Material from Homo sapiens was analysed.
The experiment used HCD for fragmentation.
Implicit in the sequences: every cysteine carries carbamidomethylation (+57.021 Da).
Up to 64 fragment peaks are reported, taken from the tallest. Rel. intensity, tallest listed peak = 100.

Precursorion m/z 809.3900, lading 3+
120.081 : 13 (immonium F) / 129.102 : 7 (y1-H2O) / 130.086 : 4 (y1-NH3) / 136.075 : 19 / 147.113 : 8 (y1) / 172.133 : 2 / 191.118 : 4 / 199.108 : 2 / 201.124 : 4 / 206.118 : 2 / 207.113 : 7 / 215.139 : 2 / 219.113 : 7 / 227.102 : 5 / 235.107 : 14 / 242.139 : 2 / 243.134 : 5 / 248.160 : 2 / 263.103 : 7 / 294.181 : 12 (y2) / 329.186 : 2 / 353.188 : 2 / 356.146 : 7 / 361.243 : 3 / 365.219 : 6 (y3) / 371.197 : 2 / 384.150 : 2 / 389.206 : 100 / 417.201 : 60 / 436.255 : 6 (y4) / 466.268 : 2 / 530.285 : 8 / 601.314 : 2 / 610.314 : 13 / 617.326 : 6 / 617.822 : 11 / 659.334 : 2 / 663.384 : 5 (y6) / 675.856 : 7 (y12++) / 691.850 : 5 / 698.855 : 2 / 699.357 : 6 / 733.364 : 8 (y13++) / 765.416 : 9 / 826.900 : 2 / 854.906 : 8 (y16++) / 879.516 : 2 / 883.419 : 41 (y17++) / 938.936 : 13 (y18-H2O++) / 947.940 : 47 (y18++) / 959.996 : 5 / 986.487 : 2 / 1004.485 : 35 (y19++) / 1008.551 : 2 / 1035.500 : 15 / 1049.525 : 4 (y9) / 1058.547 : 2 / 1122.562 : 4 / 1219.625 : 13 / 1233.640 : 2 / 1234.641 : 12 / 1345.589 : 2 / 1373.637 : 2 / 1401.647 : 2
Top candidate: RDFIEGGADDSITRDDNIAAFK - 98%
Precursor error: -1.2 ppm | Matched intensity: 36% | Observed mass: 2425.148 Da | Residues whose order the peaks leave open: R1-F3, G7-D9, S11-T13, R14-D16, N17-I18